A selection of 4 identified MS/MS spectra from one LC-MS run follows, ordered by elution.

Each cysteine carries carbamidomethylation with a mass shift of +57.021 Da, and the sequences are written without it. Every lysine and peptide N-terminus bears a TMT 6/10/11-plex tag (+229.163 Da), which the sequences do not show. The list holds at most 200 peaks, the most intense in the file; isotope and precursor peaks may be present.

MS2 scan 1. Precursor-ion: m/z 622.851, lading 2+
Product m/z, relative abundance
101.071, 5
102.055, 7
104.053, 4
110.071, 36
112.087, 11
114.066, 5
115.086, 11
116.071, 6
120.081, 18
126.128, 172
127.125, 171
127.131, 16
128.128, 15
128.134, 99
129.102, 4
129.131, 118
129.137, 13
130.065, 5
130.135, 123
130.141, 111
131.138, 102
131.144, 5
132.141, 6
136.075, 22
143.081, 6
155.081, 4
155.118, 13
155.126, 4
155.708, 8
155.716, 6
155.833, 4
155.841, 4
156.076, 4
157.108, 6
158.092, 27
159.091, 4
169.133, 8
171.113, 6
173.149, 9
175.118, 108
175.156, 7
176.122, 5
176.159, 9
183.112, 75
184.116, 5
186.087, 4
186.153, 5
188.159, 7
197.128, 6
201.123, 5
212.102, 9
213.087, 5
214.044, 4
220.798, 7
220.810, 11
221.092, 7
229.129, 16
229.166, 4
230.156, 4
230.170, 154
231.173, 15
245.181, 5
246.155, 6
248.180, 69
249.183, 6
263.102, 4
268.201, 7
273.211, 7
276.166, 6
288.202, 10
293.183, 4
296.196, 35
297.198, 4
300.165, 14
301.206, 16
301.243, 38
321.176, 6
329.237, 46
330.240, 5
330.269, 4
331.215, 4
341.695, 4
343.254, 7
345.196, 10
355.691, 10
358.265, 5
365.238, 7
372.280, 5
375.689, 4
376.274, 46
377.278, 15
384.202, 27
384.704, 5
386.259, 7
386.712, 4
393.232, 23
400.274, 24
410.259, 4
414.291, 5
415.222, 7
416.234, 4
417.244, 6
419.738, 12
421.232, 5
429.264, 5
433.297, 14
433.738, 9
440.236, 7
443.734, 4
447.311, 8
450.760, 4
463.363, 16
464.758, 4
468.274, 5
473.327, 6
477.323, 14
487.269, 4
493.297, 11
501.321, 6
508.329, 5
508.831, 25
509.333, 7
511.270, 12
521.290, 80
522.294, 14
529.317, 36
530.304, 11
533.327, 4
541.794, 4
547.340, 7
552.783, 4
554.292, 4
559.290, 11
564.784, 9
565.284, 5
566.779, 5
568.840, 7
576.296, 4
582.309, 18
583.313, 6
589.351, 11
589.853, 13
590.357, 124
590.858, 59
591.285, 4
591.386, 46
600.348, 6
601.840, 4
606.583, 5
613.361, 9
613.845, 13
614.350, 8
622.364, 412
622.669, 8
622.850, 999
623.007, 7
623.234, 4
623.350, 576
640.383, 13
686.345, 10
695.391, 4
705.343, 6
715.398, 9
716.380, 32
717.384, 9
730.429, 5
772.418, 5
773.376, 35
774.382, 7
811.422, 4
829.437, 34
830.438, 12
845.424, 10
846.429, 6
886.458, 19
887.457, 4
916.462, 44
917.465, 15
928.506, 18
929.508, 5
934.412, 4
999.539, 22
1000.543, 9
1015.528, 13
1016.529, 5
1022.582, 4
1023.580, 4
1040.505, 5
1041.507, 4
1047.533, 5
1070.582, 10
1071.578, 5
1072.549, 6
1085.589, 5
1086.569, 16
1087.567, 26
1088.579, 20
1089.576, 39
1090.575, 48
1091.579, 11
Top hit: VAEWGGVAAR
Reliability: high, 99%
Alternatives: nothing close
Matched intensity: 61%; Source protein: UDP-glucuronosyltransferase (E8L03_03305, A0ABX6NBP7); Measured neutral mass: 1243.687 Da
Matched peaks: 102.055 -> imm(E), 112.087 -> imm(R-NH3), 126.128 -> tag reporter, 127.125 -> tag reporter, 127.131 -> tag reporter, 128.128 -> tag reporter, 128.134 -> tag reporter, 129.131 -> tag reporter, 129.137 -> tag reporter, 130.135 -> tag reporter, 130.141 -> tag reporter, 131.138 -> tag reporter, 131.144 -> tag reporter, 132.141 -> tag reporter M+1, 157.108 -> y1-H2O, 158.092 -> y1-NH3, 159.091 -> imm(W), 175.118 -> y1, 176.122 -> y1 M+1, 229.129 -> y2-NH3, 230.170 -> intact tag, 231.173 -> intact tag M+1, 246.155 -> y2, 300.165 -> y3-NH3, 301.243 -> a1, 329.237 -> b1, 330.240 -> b1 M+1, 372.280 -> a2, 400.274 -> b2, 501.321 -> a3, 529.317 -> b3, 530.304 -> y6, 613.845 -> p-H2O^2, 614.350 -> p-H2O^2 M+1, 622.850 -> p^2, 623.350 -> p^2 M+1, 715.398 -> b4, 716.380 -> y7, 717.384 -> y7 M+1, 772.418 -> b5, 811.422 -> b6-H2O, 829.437 -> b6, 830.438 -> b6 M+1, 845.424 -> y8, 846.429 -> y8 M+1, 916.462 -> y9, 917.465 -> y9 M+1, 928.506 -> b7, 929.508 -> b7 M+1, 999.539 -> b8, 1000.543 -> b8 M+1, 1070.582 -> b9, 1071.578 -> b9 M+1

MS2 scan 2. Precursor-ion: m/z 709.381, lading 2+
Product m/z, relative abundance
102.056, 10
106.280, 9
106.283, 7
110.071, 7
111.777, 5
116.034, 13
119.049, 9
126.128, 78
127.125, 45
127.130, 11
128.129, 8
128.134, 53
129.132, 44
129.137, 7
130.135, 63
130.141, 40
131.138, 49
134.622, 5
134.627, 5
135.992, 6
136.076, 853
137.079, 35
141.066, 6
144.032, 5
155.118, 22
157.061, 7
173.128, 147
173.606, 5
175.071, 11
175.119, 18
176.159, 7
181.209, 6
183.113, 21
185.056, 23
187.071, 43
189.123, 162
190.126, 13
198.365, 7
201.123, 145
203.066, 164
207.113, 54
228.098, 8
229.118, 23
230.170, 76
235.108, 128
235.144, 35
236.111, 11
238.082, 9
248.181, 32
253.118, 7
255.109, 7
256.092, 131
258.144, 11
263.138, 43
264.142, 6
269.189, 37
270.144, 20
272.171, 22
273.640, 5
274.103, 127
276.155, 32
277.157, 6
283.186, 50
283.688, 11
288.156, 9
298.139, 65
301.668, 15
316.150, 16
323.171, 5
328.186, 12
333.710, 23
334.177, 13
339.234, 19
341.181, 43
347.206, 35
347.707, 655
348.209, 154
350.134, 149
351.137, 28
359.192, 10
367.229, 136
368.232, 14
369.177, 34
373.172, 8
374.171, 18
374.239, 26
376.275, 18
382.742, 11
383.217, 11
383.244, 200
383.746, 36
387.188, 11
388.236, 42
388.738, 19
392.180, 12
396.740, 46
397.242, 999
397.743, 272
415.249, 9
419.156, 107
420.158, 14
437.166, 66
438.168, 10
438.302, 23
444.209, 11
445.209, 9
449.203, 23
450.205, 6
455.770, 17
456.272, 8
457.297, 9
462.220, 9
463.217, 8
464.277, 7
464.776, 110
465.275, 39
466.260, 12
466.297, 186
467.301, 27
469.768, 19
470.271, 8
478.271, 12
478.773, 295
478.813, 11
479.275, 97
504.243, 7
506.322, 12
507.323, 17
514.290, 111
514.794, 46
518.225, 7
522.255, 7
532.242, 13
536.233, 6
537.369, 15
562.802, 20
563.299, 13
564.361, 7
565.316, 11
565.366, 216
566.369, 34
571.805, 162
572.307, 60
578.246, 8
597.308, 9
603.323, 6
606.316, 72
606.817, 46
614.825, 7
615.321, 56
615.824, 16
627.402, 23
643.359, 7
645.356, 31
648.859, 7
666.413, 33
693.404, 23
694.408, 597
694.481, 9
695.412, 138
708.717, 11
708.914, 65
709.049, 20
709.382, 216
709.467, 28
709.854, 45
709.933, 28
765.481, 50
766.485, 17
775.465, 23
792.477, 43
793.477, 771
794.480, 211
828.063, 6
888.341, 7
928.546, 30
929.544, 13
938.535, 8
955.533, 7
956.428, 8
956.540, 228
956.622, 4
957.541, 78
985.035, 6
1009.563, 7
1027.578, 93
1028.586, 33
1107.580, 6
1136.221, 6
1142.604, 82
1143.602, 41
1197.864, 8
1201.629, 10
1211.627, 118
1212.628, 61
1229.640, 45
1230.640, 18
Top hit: HVVEVYADSLG
Reliability: high, 99%
Alternatives: nothing close
Matched intensity: 78%; Source protein: Glycolate oxidase iron-sulfur subunit (DQK91_10495, A0A6P1ZFR7); Measured neutral mass: 1416.747 Da
Matched peaks: 102.056 -> imm(E), 110.071 -> imm(H), 126.128 -> tag reporter, 127.125 -> tag reporter, 127.130 -> tag reporter, 128.129 -> tag reporter, 128.134 -> tag reporter, 129.132 -> tag reporter, 129.137 -> tag reporter, 130.135 -> tag reporter, 130.141 -> tag reporter, 131.138 -> tag reporter, 136.076 -> imm(Y), 137.079 -> imm(Y) M+1, 173.128 -> SL-CO internal, 175.071 -> DS-CO internal, 183.113 -> SL-H2O internal, 185.056 -> DS-H2O internal, 187.071 -> AD internal, 189.123 -> y2, 190.126 -> y2 M+1, 201.123 -> SL internal, 203.066 -> DS internal, 207.113 -> YA-CO internal, 229.118 -> VE internal, 230.170 -> intact tag, 235.108 -> YA internal, 235.144 -> VY-CO internal, 236.111 -> YA internal M+1, 256.092 -> ADS-H2O internal, 258.144 -> y3-H2O, 263.138 -> VY internal, 264.142 -> VY internal M+1, 274.103 -> ADS internal, 276.155 -> y3, 277.157 -> y3 M+1, 298.139 -> DSL-H2O internal, 316.150 -> DSL internal, 328.186 -> VVE internal, 334.177 -> VYA internal, 339.234 -> a1, 350.134 -> YAD internal, 351.137 -> YAD internal M+1, 367.229 -> b1, 368.232 -> b1 M+1, 373.172 -> y4-H2O, 374.171 -> EVY-H2O internal, 387.188 -> ADSL internal, 388.236 -> b5-H2O^2, 388.738 -> b5-H2O^2 M+1, 392.180 -> EVY internal, 397.242 -> b5^2, 397.743 -> b5^2 M+1, 437.166 -> YADS internal, 438.168 -> YADS internal M+1, 438.302 -> a2, 444.209 -> y5-H2O, 449.203 -> VYAD internal, 450.205 -> VYAD internal M+1, 462.220 -> y5, 463.217 -> EVYA internal, 466.297 -> b2, 467.301 -> b2 M+1, 469.768 -> b6-H2O^2, 470.271 -> b6-H2O^2 M+1, 478.773 -> b6^2, 479.275 -> b6^2 M+1, 514.290 -> b7^2, 514.794 -> b7^2 M+1, 537.369 -> a3, 562.802 -> b8-H2O^2, 563.299 -> b8-H2O^2 M+1, 565.366 -> b3, 566.369 -> b3 M+1, 571.805 -> b8^2, 572.307 -> b8^2 M+1, 606.316 -> b9-H2O^2, 606.817 -> b9-H2O^2 M+1, 615.321 -> b9^2, 615.824 -> b9^2 M+1, 666.413 -> a4, 694.408 -> b4, 695.412 -> b4 M+1, 709.382 -> p^2, 765.481 -> a5, 766.485 -> a5 M+1, 775.465 -> b5-H2O, 793.477 -> b5, 794.480 -> b5 M+1, 928.546 -> a6, 929.544 -> a6 M+1, 938.535 -> b6-H2O, 956.540 -> b6, 957.541 -> b6 M+1, 1009.563 -> b7-H2O, 1027.578 -> b7, 1028.586 -> b7 M+1, 1142.604 -> b8, 1143.602 -> b8 M+1, 1211.627 -> b9-H2O, 1212.628 -> b9-H2O M+1, 1229.640 -> b9, 1230.640 -> b9 M+1

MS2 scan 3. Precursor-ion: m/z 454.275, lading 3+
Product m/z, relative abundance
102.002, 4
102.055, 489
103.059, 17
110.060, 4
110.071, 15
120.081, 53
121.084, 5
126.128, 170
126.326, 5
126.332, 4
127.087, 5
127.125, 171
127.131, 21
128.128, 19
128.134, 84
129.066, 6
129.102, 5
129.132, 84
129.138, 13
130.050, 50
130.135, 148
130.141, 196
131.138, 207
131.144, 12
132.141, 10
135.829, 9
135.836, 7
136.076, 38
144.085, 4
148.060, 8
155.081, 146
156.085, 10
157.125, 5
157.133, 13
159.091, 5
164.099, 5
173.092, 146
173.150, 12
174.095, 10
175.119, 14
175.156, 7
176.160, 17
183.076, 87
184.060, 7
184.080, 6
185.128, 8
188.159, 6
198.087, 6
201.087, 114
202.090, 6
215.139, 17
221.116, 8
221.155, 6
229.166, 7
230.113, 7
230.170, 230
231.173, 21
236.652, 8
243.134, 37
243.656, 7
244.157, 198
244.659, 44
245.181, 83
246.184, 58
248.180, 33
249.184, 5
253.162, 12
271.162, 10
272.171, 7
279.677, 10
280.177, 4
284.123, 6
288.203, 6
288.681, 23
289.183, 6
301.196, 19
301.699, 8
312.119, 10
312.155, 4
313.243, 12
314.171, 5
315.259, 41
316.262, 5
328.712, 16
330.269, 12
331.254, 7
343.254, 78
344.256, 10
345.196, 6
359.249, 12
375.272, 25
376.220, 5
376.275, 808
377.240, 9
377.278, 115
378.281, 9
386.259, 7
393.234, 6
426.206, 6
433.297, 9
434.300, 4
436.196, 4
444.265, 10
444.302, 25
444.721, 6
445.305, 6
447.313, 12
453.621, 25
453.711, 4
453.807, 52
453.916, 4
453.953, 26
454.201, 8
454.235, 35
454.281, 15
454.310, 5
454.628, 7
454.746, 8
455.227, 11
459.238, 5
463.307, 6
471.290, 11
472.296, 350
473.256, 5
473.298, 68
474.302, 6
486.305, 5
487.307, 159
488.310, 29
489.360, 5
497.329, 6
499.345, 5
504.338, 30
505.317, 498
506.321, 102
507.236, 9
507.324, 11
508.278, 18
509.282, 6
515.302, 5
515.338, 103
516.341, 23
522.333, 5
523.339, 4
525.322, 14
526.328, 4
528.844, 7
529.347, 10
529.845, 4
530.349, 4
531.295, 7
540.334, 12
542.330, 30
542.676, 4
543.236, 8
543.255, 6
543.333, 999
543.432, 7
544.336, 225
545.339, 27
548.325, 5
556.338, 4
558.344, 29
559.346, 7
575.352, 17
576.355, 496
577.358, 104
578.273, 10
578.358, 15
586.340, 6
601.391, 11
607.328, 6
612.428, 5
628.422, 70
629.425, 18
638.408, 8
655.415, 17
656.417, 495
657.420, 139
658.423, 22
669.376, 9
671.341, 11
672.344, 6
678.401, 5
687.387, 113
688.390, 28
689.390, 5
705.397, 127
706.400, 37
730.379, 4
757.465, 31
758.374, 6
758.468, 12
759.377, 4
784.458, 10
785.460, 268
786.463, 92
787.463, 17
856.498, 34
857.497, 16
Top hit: IEALEAEK
Reliability: high, 99%
Alternatives: nothing close
Matched intensity: 85%; Measured neutral mass: 1359.803 Da
Matched peaks: 102.055 -> imm(E), 103.059 -> imm(E) M+1, 126.128 -> tag reporter, 127.125 -> tag reporter, 127.131 -> tag reporter, 128.128 -> tag reporter, 128.134 -> tag reporter, 129.132 -> tag reporter, 129.138 -> tag reporter, 130.135 -> tag reporter, 130.141 -> tag reporter, 131.138 -> tag reporter, 131.144 -> tag reporter, 132.141 -> tag reporter M+1, 157.133 -> AL-CO internal, 173.092 -> EA-CO internal, 174.095 -> EA-CO internal M+1, 183.076 -> EA-H2O internal, 184.080 -> EA-H2O internal M+1, 185.128 -> AL internal, 201.087 -> EA internal, 202.090 -> EA internal M+1, 215.139 -> LE-CO internal, 230.170 -> intact tag, 231.173 -> intact tag M+1, 243.134 -> LE internal, 244.157 -> y2-H2O^2, 244.659 -> y2-H2O^2 M+1, 253.162 -> y2^2, 279.677 -> y3-H2O^2, 280.177 -> y3-H2O^2 M+1, 288.681 -> y3^2, 289.183 -> y3^2 M+1, 314.171 -> EAL internal, 315.259 -> a1, 316.262 -> a1 M+1, 343.254 -> b1, 344.256 -> b1 M+1, 359.249 -> y1-NH3, 376.275 -> y1, 377.278 -> y1 M+1, 378.281 -> y1 M+2, 444.302 -> a2, 445.305 -> a2 M+1, 472.296 -> b2, 473.298 -> b2 M+1, 474.302 -> b2 M+2, 487.307 -> y2-H2O, 488.310 -> y2-H2O M+1, 505.317 -> y2, 506.321 -> y2 M+1, 507.324 -> y2 M+2, 515.338 -> a3, 516.341 -> a3 M+1, 525.322 -> b3-H2O, 526.328 -> b3-H2O M+1, 543.333 -> b3, 544.336 -> b3 M+1, 545.339 -> b3 M+2, 558.344 -> y3-H2O, 559.346 -> y3-H2O M+1, 576.355 -> y3, 577.358 -> y3 M+1, 578.358 -> y3 M+2, 628.422 -> a4, 629.425 -> a4 M+1, 638.408 -> b4-H2O, 656.417 -> b4, 657.420 -> b4 M+1, 658.423 -> b4 M+2, 687.387 -> y4-H2O, 688.390 -> y4-H2O M+1, 689.390 -> y4-H2O M+2, 705.397 -> y4, 706.400 -> y4 M+1, 757.465 -> a5, 758.468 -> a5 M+1, 785.460 -> b5, 786.463 -> b5 M+1, 787.463 -> b5 M+2, 856.498 -> b6, 857.497 -> b6 M+1

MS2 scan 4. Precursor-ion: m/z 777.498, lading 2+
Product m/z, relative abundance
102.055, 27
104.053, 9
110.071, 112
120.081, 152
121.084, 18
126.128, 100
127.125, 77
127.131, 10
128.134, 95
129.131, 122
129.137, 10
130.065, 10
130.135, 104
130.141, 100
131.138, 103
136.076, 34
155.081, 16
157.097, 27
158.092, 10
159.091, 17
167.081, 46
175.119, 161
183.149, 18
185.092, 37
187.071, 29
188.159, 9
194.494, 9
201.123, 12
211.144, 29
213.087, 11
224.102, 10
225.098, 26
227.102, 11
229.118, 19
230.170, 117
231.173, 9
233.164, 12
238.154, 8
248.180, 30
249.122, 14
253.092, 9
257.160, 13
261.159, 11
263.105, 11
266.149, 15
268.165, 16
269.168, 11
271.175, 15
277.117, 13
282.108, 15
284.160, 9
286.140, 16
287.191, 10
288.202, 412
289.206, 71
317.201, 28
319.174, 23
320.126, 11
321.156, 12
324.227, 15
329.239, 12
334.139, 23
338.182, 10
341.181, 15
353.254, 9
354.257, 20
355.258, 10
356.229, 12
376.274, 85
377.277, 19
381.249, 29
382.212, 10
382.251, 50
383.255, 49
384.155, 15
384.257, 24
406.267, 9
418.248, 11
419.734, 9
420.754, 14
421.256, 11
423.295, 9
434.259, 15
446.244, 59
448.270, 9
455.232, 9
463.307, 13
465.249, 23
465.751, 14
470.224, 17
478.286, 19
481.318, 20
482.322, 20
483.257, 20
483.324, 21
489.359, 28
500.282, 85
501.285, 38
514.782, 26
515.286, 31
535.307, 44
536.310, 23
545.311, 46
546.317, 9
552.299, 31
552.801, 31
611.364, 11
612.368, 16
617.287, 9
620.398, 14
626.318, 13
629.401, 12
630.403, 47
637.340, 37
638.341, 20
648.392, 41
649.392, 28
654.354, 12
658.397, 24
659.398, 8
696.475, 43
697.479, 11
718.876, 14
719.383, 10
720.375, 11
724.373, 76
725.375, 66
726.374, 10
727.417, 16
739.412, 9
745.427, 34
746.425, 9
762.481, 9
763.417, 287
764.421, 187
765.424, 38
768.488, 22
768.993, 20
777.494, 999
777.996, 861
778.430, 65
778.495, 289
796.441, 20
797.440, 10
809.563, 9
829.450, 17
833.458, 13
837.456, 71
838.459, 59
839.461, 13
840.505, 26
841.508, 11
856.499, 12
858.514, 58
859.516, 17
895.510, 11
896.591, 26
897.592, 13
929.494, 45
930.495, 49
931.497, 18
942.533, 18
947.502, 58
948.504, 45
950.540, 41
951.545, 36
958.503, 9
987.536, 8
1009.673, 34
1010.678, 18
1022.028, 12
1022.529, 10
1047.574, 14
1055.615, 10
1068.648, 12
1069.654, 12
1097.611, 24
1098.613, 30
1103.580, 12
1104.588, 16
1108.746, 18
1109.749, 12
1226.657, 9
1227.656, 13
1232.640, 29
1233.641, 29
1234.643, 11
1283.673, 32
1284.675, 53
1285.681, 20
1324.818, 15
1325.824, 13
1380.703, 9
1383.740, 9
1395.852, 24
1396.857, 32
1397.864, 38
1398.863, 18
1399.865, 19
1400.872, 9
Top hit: SEVLSIPIIVVR
Reliability: high, 99%
Alternatives: nothing close
Matched intensity: 47%; Source protein: Phosphotransacetylase family protein (DQK91_02045, A0A6P1ZLQ5); Measured neutral mass: 1552.981 Da
Matched peaks: 102.055 -> imm(E), 126.128 -> tag reporter, 127.125 -> tag reporter, 127.131 -> tag reporter, 128.134 -> tag reporter, 129.131 -> tag reporter, 129.137 -> tag reporter, 130.135 -> tag reporter, 130.141 -> tag reporter, 131.138 -> tag reporter, 158.092 -> y1-NH3, 175.119 -> y1, 230.170 -> intact tag, 231.173 -> intact tag M+1, 257.160 -> y2-NH3, 317.201 -> b1, 356.229 -> y3-NH3, 418.248 -> a2, 446.244 -> b2, 545.311 -> b3, 546.317 -> b3 M+1, 630.403 -> a4, 658.397 -> b4, 659.398 -> b4 M+1, 696.475 -> y6, 697.479 -> y6 M+1, 727.417 -> b5-H2O, 745.427 -> b5, 746.425 -> b5 M+1, 768.488 -> p-H2O^2, 768.993 -> p-H2O^2 M+1, 777.494 -> p^2, 777.996 -> p^2 M+1, 778.495 -> p^2 M+2, 809.563 -> y7, 840.505 -> b6-H2O, 841.508 -> b6-H2O M+1, 858.514 -> b6, 859.516 -> b6 M+1, 896.591 -> y8, 897.592 -> y8 M+1, 1009.673 -> y9, 1010.678 -> y9 M+1, 1068.648 -> b8, 1069.654 -> b8 M+1, 1108.746 -> y10, 1109.749 -> y10 M+1

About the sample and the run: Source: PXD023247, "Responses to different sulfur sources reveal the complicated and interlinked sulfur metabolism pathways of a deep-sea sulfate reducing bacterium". Species of origin: Oceanidesulfovibrio marinus. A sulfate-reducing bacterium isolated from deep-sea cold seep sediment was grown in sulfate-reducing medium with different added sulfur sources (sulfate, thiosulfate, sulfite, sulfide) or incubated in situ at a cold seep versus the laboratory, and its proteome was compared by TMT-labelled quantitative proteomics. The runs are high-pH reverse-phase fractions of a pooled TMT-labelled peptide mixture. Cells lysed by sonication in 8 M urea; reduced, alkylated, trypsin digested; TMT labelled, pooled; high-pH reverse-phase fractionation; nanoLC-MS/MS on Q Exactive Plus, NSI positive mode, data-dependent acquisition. Recorded for this sample: run type: fraction series; strain: CS1; material: cells. The protein sample was treated with trypsin for digestion. Fragmentation by HCD; spectra measured on Q Exactive Plus.